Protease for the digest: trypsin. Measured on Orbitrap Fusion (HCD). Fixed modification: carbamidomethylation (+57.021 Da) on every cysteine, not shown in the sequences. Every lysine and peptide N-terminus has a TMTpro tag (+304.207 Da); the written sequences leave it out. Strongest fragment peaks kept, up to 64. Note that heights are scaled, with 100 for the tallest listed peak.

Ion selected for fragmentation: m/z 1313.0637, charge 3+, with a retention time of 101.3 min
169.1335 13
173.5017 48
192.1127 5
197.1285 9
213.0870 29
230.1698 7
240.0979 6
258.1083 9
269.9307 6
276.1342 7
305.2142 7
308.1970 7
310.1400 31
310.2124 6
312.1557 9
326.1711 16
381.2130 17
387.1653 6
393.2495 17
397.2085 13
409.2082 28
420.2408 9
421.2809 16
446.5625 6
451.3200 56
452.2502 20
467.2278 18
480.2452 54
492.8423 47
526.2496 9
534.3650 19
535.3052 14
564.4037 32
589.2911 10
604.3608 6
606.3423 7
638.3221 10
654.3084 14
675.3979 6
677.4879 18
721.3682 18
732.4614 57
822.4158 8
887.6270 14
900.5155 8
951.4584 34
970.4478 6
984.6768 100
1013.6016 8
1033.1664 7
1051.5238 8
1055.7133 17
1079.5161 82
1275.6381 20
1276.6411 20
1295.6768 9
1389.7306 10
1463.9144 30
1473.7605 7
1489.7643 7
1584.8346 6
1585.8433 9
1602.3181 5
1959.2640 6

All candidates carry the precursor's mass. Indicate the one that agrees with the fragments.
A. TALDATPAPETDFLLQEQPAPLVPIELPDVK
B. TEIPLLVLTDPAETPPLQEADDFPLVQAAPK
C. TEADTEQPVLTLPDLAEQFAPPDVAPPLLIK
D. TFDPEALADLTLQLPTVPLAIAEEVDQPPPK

Choice C (TEADTEQPVLTLPDLAEQFAPPDVAPPLLIK).

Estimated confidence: 99%
Assignments:
m/z 984.6768: y6
m/z 1079.5161: b7
m/z 732.4614: y11(2+)
m/z 451.3200: y1
m/z 480.2452: int(PPDVA)
m/z 492.8423: y6(2+)
m/z 951.4584: b6
m/z 564.4037: y2
m/z 310.1400: int(PPD)
m/z 1463.9144: y11
m/z 213.0870: int(PD)
m/z 409.2082: int(PPDV)
m/z 1276.6411: b9 iso1
m/z 1275.6381: b9
m/z 534.3650: int(PPLLI)
m/z 721.3682: b4
m/z 677.4879: y3
m/z 1055.7133: y7
m/z 421.2809: int(PPLL)
m/z 326.1711: int(LPD)
m/z 887.6270: y5
m/z 535.3052: b2
m/z 654.3084: int(PDLAEQ)
m/z 169.1335: int(PV-CO)
m/z 397.2085: int(PDLA)
m/z 312.1557: int(PDV)
m/z 1585.8433: b12-H2O iso1
m/z 258.1083: int(EQ)
m/z 526.2496: int(PDLAE)
m/z 197.1285: int(PV)
m/z 1051.5238: a7
m/z 822.4158: b5
m/z 276.1342: int(QF)
m/z 305.2142: tag ion
m/z 308.1970: int(PPL)
m/z 1489.7643: b11
m/z 606.3423: b3
m/z 310.2124: int(PVL)
m/z 1584.8346: b12-H2O
m/z 240.0979: int(EQ-H2O)